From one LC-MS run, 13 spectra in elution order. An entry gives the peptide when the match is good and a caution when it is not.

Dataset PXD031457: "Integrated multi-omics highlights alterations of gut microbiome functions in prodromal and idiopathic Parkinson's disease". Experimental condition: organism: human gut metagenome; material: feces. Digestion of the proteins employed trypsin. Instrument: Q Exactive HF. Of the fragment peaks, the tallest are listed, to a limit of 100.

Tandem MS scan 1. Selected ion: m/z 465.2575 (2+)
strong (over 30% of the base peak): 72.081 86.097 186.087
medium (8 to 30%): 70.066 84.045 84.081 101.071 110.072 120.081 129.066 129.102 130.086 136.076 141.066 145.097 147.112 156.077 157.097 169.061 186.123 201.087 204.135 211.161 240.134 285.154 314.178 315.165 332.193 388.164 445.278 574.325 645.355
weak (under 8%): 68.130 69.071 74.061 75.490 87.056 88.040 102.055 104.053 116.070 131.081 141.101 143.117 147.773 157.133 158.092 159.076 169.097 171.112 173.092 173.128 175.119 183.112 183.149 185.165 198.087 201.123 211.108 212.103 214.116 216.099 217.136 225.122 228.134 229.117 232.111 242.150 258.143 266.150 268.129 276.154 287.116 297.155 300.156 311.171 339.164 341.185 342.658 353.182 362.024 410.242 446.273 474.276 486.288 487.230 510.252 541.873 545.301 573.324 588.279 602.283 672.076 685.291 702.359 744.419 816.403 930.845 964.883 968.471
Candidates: {"ANVAELQGK": "95%"}
Fragment ions: immonium V at 72.08; immonium E-H2O at 84.05; immonium K-NH3 at 84.08; immonium L/I at 86.10; immonium N at 87.06; immonium Q at 101.07; immonium E at 102.06; y1-H2O at 129.10; y1-NH3 at 130.09; int VA-CO at 143.12; y1 at 147.11; a2 at 158.09; b2-NH3 at 169.06; int VA at 171.11; int AE-CO at 173.09; b2 at 186.09; y2-H2O at 186.12; int AE at 201.09; y2 at 204.14; int NV at 214.12; int LQ at 242.15; b3-NH3 at 268.13; b3 at 285.15; int VAE at 300.16; y6-H2O(2+) at 314.18; y3-NH3 at 315.17; y3 at 332.19; b4-NH3 at 339.16; y4 at 445.28; y4 13C at 446.27; y5 at 574.33; y6 at 645.36; y7 at 744.42

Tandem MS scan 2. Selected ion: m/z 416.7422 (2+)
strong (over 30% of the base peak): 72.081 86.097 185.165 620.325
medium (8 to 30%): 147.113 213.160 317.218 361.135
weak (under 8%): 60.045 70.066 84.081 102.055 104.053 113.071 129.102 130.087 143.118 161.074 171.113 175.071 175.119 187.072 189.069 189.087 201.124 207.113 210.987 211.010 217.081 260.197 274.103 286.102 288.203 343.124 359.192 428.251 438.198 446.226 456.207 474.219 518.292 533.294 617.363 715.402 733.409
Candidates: {"VLSSEGIK": "95%"}
Fragment ions: immonium S at 60.05; immonium V at 72.08; immonium K-NH3 at 84.08; immonium L/I at 86.10; immonium E at 102.06; y1-H2O at 129.10; y1-NH3 at 130.09; int GI-CO at 143.12; y1 at 147.11; int GI at 171.11; int SS at 175.07; a2 at 185.17; int EG at 187.07; int SE-CO at 189.09; int LS at 201.12; b2 at 213.16; int SE at 217.08; y2 at 260.20; int SEG at 274.10; y3 at 317.22; int SSEG at 361.14; y4-H2O at 428.25; y5 at 533.29; y6 at 620.33; y7-H2O at 715.40; y7 at 733.41

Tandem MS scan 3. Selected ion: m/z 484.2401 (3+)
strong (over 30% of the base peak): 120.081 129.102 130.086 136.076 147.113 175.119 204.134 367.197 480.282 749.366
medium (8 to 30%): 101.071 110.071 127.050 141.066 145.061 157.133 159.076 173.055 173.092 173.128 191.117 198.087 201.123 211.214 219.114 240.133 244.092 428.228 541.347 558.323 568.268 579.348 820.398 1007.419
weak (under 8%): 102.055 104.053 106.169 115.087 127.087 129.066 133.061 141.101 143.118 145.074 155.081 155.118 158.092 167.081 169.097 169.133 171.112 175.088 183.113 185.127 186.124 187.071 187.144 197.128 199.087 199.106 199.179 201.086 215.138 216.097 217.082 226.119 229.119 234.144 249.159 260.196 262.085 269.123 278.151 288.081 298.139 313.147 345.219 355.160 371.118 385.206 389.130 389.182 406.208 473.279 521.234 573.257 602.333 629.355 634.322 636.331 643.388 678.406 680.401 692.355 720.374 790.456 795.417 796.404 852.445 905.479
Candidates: not identified

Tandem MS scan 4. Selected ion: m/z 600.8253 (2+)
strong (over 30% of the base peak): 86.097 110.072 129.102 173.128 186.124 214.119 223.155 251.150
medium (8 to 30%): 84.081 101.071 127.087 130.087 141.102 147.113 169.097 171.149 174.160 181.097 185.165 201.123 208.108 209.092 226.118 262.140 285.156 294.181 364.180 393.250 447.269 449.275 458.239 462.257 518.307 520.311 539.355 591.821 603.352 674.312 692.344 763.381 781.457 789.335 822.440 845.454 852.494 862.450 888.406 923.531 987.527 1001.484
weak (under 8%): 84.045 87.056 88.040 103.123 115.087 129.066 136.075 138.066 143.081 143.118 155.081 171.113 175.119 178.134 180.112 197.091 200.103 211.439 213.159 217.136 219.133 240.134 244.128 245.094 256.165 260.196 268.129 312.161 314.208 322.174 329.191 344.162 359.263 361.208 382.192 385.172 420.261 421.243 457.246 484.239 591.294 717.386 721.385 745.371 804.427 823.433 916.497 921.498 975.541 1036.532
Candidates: {"QPLVATETVDK": "98%"}
Fragment ions: immonium E-H2O at 84.05; immonium K-NH3 at 84.08; immonium L/I at 86.10; immonium D at 88.04; a1 at 101.07; y1-H2O at 129.10; y1-NH3 at 130.09; y1 at 147.11; b2-H2O at 208.11; b2-NH3 at 209.09; b2 at 226.12; y2-H2O at 244.13; y2 at 262.14; b3-NH3 at 322.17; y3 at 361.21; y7(2+) at 382.19; b4-H2O at 420.26; b4-NH3 at 421.24; y4 at 462.26; y5 at 591.29; precursor-H2O(2+) at 591.82; y6 at 692.34; b7-H2O at 721.39; y7-H2O at 745.37; y7 at 763.38; b8-H2O at 822.44; b8-H2O 13C at 823.43; y8 at 862.45; b9-H2O at 921.50; y9 at 975.54; b10-H2O at 1036.53

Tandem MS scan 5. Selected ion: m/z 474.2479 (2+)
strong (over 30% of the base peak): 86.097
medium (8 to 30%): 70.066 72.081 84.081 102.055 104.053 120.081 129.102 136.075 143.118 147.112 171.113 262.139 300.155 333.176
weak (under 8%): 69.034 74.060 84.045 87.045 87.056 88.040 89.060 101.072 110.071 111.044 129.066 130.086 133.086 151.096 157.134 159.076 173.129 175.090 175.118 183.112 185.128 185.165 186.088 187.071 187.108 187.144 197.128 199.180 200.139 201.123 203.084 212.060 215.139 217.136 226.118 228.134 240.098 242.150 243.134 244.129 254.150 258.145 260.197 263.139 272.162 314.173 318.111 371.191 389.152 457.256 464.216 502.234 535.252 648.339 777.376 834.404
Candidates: {"LGELAMADK": "50%", "LGEIAMADK": "50%"}
Fragment ions for the leading candidate: immonium E-H2O at 84.05; immonium K-NH3 at 84.08; immonium L/I at 86.10; immonium D at 88.04; immonium E at 102.06; immonium M at 104.05; y1-H2O at 129.10; y1-NH3 at 130.09; a2 at 143.12; y1 at 147.11; int LA-CO at 157.13; int GE-CO at 159.08; b2 at 171.11; int AM-CO at 175.09; int LA at 185.13; int GE at 187.07; int AM at 203.08; int EL-CO at 215.14; int EL at 243.13; y2-H2O at 244.13; y2 at 262.14; a3 at 272.16; b3 at 300.16; int ELA at 314.17; int MAD at 318.11; y3 at 333.18; int GELA at 371.19; int AMAD at 389.15; y4 at 464.22; y5 at 535.25; y6 at 648.34; y7 at 777.38; y8 at 834.40

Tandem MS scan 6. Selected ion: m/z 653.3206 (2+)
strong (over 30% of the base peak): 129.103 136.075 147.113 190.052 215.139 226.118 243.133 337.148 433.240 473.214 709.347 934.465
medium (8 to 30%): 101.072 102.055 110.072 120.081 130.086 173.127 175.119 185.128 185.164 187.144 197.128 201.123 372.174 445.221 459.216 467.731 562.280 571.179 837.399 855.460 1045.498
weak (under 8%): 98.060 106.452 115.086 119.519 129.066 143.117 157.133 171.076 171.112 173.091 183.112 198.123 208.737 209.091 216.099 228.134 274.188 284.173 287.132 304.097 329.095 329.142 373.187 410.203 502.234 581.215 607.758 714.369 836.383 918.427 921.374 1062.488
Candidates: {"IEEPQFEGQTK": "95%"}
Fragment ions: immonium Q at 101.07; immonium E at 102.06; immonium F at 120.08; y1-H2O at 129.10; y1-NH3 at 130.09; y1 at 147.11; int PQ-CO at 198.12; a2 at 215.14; int PQ at 226.12; b2 at 243.13; int GQT at 287.13; b3 at 372.17; int PQF at 373.19; y7-H2O(2+) at 410.20; y4 at 433.24; y8-NH3(2+) at 459.22; y8(2+) at 467.73; int EPQF at 502.23; y5 at 562.28; y6 at 709.35; y7 at 837.40; y8 at 934.47; y9-H2O at 1045.50

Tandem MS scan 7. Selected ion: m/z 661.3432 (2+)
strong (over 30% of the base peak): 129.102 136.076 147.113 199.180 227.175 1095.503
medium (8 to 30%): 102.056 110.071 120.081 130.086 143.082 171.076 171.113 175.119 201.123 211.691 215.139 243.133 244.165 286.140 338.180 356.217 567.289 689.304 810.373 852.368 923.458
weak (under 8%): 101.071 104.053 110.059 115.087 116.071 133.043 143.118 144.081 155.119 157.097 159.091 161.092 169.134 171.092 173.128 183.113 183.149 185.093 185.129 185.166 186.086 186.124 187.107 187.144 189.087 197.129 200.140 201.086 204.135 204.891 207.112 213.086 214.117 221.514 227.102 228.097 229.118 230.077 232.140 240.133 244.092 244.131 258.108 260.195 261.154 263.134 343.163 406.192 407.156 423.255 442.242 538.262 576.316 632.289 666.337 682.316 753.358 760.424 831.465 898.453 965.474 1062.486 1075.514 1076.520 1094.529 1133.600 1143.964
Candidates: {"LIGDLGADGATYR": "90%"}
Fragment ions: immonium Y at 136.08; y1 at 175.12; a2 at 199.18; b2 at 227.18; int GAD at 244.09; int IGD at 286.14; y2 at 338.18; int GDLG at 343.16; y5 at 567.29; y6 at 682.32; y7 at 753.36; y8 at 810.37; y9 at 923.46; y11 at 1095.50

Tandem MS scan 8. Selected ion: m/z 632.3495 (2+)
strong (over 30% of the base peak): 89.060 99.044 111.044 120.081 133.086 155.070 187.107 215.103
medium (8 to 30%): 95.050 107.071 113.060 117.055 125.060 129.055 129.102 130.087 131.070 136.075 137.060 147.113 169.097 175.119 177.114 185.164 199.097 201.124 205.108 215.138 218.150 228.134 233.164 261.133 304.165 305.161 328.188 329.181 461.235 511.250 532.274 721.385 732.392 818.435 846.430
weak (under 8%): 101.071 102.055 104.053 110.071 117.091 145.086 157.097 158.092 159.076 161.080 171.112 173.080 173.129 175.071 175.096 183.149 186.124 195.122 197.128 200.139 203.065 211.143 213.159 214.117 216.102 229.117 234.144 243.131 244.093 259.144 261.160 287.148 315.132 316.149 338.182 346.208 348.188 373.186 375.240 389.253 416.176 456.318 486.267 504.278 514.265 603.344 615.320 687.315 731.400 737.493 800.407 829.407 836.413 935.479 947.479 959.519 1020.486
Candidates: no confident match

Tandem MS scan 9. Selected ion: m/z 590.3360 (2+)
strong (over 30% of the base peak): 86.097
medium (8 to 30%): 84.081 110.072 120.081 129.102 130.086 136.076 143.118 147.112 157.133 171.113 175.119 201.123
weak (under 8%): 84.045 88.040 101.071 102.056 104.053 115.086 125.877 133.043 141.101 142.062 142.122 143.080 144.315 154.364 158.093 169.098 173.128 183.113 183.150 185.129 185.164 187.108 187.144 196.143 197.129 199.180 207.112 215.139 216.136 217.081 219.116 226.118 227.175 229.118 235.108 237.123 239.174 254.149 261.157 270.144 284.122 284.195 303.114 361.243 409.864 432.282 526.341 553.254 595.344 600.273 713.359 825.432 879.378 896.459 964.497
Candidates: {"GILATEYATLK": "90%"}
Fragment ions: immonium E-H2O at 84.05; immonium K-NH3 at 84.08; immonium L/I at 86.10; immonium E at 102.06; y1-H2O at 129.10; y1-NH3 at 130.09; immonium Y at 136.08; a2 at 143.12; y1 at 147.11; int LA-CO at 157.13; b2 at 171.11; int LA at 185.13; int TL-CO at 187.14; int TL-H2O at 197.13; int IL-CO at 199.18; int YA-CO at 207.11; int TL at 215.14; int IL at 227.18; int YA at 235.11; b3 at 284.20; y3 at 361.24; y4 at 432.28; y5 at 595.34; y7 at 825.43; y8 at 896.46

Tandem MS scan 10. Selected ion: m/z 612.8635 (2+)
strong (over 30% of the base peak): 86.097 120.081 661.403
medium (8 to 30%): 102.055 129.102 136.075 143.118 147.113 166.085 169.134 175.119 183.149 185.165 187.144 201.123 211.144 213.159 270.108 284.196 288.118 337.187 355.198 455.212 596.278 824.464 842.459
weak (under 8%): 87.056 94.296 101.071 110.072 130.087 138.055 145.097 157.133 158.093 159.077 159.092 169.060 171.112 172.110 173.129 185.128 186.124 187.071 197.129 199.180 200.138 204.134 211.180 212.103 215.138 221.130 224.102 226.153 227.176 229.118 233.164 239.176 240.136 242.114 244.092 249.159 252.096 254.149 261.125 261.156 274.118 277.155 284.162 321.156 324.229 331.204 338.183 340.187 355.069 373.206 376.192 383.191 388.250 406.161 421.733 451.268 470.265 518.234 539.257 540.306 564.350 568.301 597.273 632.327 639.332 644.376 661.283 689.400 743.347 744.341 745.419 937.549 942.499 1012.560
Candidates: not identified

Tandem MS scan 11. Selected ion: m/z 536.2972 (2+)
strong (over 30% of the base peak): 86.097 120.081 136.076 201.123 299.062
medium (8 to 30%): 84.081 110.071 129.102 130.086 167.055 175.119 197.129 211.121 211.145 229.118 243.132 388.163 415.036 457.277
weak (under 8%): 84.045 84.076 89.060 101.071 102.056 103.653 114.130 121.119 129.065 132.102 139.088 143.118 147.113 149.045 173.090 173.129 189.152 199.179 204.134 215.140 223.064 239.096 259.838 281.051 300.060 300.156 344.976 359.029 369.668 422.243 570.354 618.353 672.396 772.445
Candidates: {"DLAAMIPGVGK": "85%"}
Fragment ions: immonium K-NH3 at 84.08; immonium L/I at 86.10; y1-H2O at 129.10; y1-NH3 at 130.09; y1 at 147.11; a2 at 201.12; y2 at 204.13; b2 at 229.12; b3 at 300.16; y9(2+) at 422.24; y5 at 457.28; y6 at 570.35; y8 at 772.45

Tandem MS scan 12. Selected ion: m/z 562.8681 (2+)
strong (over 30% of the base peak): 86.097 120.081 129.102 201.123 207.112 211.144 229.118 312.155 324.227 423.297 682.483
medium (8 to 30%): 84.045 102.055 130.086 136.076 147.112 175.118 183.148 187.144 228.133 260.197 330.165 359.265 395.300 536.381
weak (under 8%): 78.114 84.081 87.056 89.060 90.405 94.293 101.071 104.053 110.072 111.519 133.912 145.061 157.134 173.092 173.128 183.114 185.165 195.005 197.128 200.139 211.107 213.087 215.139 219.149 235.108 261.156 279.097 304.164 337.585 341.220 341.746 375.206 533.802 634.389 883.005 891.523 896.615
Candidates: {"VETIPLIVIK": "90%"}
Fragment ions: immonium E-H2O at 84.05; immonium K-NH3 at 84.08; immonium L/I at 86.10; immonium E at 102.06; y1-H2O at 129.10; y1-NH3 at 130.09; y1 at 147.11; int IP-CO at 183.15; int TI-CO at 187.14; int TI-H2O at 197.13; a2 at 201.12; b2-H2O at 211.11; int IP at 211.14; int TI at 215.14; b2 at 229.12; y2 at 260.20; b3-H2O at 312.16; int IPL at 324.23; b3 at 330.17; y6(2+) at 341.75; y3 at 359.27; int PLIV at 423.30; int PLIVI at 536.38; y6 at 682.48; y8 at 896.62

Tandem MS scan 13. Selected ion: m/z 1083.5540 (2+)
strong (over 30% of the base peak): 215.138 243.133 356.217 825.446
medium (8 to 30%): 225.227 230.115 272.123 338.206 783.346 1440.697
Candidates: {"EILVGDVGQTVDDPYATFVK": "60%"}
Fragment ions: a2 at 215.14; int QT at 230.12; b2 at 243.13; int VGD at 272.12; b3-H2O at 338.21; b3 at 356.22; y7 at 825.45; y13 at 1440.70